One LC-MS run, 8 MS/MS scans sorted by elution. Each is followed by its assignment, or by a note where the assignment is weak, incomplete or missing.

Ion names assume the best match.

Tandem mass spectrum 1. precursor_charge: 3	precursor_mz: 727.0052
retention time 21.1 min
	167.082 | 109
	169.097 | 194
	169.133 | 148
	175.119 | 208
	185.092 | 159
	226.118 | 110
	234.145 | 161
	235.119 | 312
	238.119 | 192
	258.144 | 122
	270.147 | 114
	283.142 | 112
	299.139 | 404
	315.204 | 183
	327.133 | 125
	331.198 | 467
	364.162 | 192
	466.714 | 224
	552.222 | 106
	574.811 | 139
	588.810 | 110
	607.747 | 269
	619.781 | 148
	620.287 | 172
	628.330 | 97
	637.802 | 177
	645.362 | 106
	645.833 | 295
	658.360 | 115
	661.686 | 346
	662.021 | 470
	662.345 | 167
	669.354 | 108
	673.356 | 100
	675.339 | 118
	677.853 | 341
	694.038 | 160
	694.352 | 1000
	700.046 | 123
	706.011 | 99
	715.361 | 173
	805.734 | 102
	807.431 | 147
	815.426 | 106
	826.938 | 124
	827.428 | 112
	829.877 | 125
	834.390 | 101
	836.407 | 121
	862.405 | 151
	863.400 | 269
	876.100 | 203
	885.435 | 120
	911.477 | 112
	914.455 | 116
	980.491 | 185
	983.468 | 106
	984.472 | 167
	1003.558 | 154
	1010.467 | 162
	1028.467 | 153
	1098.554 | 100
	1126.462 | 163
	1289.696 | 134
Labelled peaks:
y2 +SK	234.145
y3 +P	331.198
y6 +PHE	694.352
y7 +L	807.431
y9 +PV	1003.558
b9-98	911.477
b12-98^2+	637.802
Top candidate: VRANSKS(+79.97)EGS(+79.97)PVLPHEPSK (prob. 55%) / VRANS(+79.97)KSEGS(+79.97)PVLPHEPSK (prob. 35%)
These differ only in where the modification sits.

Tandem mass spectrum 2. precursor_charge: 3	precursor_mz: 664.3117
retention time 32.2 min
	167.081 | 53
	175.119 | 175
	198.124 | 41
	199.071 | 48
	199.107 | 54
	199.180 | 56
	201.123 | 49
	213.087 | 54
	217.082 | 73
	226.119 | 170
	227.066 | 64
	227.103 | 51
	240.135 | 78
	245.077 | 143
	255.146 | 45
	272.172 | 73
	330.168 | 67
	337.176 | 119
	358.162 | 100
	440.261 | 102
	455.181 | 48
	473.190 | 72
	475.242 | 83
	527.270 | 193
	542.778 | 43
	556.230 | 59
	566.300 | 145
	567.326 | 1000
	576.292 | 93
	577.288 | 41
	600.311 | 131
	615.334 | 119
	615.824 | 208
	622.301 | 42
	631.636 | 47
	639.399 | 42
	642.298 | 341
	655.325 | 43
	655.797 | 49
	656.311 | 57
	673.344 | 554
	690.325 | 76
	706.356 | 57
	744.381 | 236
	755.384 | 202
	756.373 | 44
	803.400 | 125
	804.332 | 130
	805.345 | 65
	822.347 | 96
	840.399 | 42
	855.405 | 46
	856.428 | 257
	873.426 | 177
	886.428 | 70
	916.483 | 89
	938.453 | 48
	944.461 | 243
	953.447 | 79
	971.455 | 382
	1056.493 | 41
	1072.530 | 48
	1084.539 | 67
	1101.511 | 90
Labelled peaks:
y1 +R	175.119
y4 +GGW	475.242
y5 +T	576.292
y6 +P	673.344
y6^2+	337.176
y7 +A	744.381
y8 +E	873.426
y9 +A	944.461
y10 +Q	1072.530
y15^2+	756.373
b8	822.347
y6-17	656.311
y8-18	855.405
b2-18	198.124
b2-17	199.107
b5-98^2+	240.135
b8-18	804.332
Top candidate: KSS(+79.97)PPASSPQAEAPTGGWR (prob. 55%) / KS(+79.97)SPPASSPQAEAPTGGWR (prob. 25%) / KSSPPASS(+79.97)PQAEAPTGGWR (prob. 5%)
These differ only in where the modification sits.

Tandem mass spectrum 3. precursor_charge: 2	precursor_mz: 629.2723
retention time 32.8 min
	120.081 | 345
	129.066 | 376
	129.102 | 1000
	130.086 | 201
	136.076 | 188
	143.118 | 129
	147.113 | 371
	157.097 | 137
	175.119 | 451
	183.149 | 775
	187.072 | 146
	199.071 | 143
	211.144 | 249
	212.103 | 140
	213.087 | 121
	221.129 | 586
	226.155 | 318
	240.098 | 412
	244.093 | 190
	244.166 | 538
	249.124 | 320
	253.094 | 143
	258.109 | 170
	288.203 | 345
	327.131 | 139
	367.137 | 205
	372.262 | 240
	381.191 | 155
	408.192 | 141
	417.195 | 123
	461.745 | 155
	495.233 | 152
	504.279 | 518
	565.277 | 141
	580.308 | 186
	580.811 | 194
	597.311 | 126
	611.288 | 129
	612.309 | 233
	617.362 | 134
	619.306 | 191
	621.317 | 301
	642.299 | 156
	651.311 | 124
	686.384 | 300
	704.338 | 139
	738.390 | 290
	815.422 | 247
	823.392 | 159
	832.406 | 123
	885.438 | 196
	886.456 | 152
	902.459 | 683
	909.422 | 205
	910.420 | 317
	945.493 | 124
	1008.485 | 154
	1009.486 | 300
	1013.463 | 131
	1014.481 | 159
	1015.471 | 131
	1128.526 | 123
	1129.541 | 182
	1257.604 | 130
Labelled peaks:
y1 +R	175.119
y2 +L	288.203
y4 +SE	504.279
y5 +L	617.362
b2 +EQ	258.109
y6-98	686.384
y7-98	815.422
y8-98	902.459
b2-18	240.098
b3-18	327.131
Top candidate: EQSES(+79.97)LSELR (prob. 95%) / EQS(+79.97)ESLSELR (prob. 5%)
These differ only in where the modification sits.
Precursor error: +1.2 ppm; Matched intensity: 22%; Order taken from the database: E1-Q2, S3-S5, S7-E8

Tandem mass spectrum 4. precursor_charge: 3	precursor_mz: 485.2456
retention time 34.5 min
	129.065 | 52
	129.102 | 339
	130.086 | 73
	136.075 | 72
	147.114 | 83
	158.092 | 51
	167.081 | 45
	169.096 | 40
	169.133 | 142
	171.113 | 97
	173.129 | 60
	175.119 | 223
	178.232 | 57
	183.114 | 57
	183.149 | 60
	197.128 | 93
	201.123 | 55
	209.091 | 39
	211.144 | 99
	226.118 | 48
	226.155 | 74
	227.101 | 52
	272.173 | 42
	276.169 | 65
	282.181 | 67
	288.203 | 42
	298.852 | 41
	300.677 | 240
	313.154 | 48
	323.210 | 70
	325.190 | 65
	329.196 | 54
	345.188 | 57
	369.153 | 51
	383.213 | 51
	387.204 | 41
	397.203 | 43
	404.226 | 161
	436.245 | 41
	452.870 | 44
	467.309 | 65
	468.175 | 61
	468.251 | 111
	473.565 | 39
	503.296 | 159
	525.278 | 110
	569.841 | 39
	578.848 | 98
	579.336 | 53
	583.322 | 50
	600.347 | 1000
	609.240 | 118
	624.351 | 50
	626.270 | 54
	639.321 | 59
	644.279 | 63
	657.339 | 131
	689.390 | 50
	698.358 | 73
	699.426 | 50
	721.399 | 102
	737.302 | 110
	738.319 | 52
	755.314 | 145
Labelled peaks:
y1 +R	175.119
y3 +QT	404.226
y4 +V	503.296
y5 +P	600.347
y5^2+	300.677
b2 +KF	276.169
b6	755.314
y1-17	158.092
y3-17	387.204
y5-17	583.322
b3-98	345.188
b5-18	609.240
b6-98	657.339
b6-18	737.302
b6-18^2+	369.153
internal-VP-28	169.133
internal-VP	197.128
internal-PSQ	313.154
internal-QVP	325.190
Top candidate: KFS(+79.97)PSQVPVQTR (prob. 98%)
Precursor error: +1.6 ppm; Matched intensity: 49%; Order taken from the database: K1-F2, S3-Q6, Q10-T11

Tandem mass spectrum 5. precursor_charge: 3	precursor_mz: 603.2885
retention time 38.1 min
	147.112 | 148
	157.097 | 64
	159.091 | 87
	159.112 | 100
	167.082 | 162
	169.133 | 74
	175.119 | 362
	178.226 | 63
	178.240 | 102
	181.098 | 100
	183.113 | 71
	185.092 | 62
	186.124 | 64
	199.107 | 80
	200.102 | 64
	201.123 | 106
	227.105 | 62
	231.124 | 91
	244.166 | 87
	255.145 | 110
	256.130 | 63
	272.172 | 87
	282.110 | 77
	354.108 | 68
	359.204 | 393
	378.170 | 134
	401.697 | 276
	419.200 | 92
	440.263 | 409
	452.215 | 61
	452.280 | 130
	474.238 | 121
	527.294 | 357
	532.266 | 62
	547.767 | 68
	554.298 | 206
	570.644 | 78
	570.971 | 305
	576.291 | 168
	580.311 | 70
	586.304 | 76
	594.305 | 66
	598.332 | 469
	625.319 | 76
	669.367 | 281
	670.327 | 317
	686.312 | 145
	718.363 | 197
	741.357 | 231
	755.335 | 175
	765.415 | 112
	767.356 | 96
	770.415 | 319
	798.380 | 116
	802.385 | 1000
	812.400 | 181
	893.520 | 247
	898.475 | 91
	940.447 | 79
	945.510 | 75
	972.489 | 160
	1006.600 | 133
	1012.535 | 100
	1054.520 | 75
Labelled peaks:
y1 +R	175.119
y2 +P	272.172
y4 +PA	440.263
y5 +S	527.294
y6 +A	598.332
y7 +A	669.367
y8 +T	770.415
y9 +Q	898.475
b3 +SVS(+79.97)	354.108
y2-17	255.145
b3-98	256.130
b8-98	741.357
b9-98	812.400
b10-98	940.447
a2	159.112
Top candidate: SVS(+79.97)PPGYAAQTAASPAPR (prob. 55%) / S(+79.97)VSPPGYAAQTAASPAPR (prob. 40%)
These differ only in where the modification sits.

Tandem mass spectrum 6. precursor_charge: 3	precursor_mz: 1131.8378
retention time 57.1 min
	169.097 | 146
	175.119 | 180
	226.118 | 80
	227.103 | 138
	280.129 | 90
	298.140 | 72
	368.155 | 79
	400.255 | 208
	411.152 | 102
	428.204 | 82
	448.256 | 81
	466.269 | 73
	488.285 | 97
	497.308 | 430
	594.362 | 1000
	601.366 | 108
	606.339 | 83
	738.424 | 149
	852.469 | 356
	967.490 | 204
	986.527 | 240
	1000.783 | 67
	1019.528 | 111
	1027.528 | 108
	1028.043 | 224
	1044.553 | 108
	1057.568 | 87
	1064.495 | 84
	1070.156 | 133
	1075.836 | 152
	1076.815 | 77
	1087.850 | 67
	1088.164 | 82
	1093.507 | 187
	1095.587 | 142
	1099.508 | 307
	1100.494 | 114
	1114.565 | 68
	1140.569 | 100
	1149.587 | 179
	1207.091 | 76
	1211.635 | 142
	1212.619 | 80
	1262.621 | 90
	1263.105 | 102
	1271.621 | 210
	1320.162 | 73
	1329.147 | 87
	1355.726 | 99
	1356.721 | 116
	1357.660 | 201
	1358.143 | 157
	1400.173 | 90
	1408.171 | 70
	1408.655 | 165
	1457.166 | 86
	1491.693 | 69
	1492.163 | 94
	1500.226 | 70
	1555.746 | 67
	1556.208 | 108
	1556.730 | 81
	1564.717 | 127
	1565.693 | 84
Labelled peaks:
y1 +R	175.119
y4 +AIE	488.285
y5 +L	601.366
y6 +H	738.424
y7 +N	852.469
y8 +D	967.490
y9 +K	1095.587
y11 +FL	1355.726
y17^2+	1027.528
b2 +AP	169.097
b3 +E	298.140
y19-17^2+	1140.569
b3-18	280.129
y11 isotope	1356.721
Top candidate: APES(+79.97)DTGDEDQDQERDAVFLKDNHLAIER (prob. 60%) / APESDT(+79.97)GDEDQDQERDAVFLKDNHLAIER (prob. 30%)
These differ only in where the modification sits.

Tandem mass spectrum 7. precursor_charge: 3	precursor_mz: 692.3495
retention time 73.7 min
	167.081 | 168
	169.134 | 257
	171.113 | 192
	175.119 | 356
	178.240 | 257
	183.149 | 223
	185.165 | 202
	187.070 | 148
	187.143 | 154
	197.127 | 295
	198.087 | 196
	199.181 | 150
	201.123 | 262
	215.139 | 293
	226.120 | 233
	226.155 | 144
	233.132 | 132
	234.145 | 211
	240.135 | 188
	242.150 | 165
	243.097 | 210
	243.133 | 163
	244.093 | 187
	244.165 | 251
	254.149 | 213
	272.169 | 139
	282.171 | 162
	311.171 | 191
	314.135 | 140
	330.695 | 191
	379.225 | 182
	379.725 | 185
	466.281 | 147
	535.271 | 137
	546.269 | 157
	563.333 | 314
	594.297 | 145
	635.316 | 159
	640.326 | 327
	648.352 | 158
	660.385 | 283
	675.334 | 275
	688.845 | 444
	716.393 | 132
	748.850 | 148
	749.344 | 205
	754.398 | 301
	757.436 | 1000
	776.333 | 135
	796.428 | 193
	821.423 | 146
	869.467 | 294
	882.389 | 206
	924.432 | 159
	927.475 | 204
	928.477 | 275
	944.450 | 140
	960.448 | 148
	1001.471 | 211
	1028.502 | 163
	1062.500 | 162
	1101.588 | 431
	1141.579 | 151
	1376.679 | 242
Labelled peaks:
y1 +R	175.119
y2 +P	272.169
y4 +PP	466.281
y5 +P	563.333
y5^2+	282.171
y6 +P	660.385
y6^2+	330.695
y7 +P	757.436
y7^2+	379.225
b2 +(+42.01)-AE	243.097
b3 +A	314.135
Top candidate: (+42.01)-AEAEGSS(+79.97)PLLLQPPPPPPR (prob. 70%) / (+42.01)-AEAEGS(+79.97)SPLLLQPPPPPPR (prob. 20%)
These differ only in where the modification sits.

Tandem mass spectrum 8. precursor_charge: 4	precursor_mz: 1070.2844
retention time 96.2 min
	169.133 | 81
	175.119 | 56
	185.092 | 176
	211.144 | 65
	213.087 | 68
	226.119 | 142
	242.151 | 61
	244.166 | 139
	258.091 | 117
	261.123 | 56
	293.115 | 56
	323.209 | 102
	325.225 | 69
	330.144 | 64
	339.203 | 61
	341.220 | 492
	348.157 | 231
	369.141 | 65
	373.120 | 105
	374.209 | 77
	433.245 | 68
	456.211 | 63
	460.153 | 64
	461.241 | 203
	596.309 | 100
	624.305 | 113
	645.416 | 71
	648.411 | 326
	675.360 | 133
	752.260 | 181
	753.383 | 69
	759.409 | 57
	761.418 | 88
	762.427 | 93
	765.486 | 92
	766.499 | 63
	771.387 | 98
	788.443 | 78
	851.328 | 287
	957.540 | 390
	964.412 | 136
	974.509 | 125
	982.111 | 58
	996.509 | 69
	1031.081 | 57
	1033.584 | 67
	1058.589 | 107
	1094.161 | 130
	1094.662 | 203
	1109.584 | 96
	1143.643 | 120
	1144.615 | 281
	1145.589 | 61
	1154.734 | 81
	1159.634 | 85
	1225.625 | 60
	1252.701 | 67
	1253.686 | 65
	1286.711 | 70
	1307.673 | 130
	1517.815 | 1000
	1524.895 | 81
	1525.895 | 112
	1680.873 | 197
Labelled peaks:
y2 +PK	244.166
y3 +P	341.220
y6 +PPL	648.411
y11	1252.701
y21^3+	762.427
b2 +DP	213.087
b3 +C(+57.02)	373.120
b4 +S	460.153
b6 +YE	752.260
b7 +V	851.328
b8 +L	964.412
y3-18	323.209
y11-98	1154.734
y14-98	1524.895
y21-98^2+	1094.161
a2	185.092
internal-PGA	226.119
internal-PVK	325.225
y21-98^2+ isotope	1094.662
y14-98 isotope	1525.895
Top candidate: DPC(+57.02)SYEVLQASDIMDGPDPGAPVKLPC(+57.02)LPVKLS(+79.97)PPLPPK (prob. 90%)
Precursor error: +5.2 ppm; Matched intensity: 36%; Order taken from the database: D1-P2, Y5-E6, Q9-D18, P19-L28, P29-S33, P34-L36, P38-K39
Another precursor seems to contribute: SPYLYPLYGLGELPQGFAR [z=2] - y1 175.119, b3 348.157, b4 461.241, b5 624.305, y6 675.360, y7 788.443, y9 974.509, y11 1144.615, y12 1307.673, y14 1517.815, y15 1680.873

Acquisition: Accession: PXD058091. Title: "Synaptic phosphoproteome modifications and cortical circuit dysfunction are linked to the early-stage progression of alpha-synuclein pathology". In terms of species, the sample is from Mus musculus. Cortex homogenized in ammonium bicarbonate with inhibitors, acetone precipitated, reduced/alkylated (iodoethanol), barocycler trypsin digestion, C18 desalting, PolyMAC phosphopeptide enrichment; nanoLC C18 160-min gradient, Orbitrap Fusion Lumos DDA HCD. Sample details: strain: C57; material: sensorimotor cortex homogenate; treatment: monomeric alpha-synuclein (control); time: 3 months post-injection; extract: phosphopeptide enrichment (PolyMAC). Protease for the digest: trypsin. MS/MS on Orbitrap Fusion Lumos, fragmentation by HCD.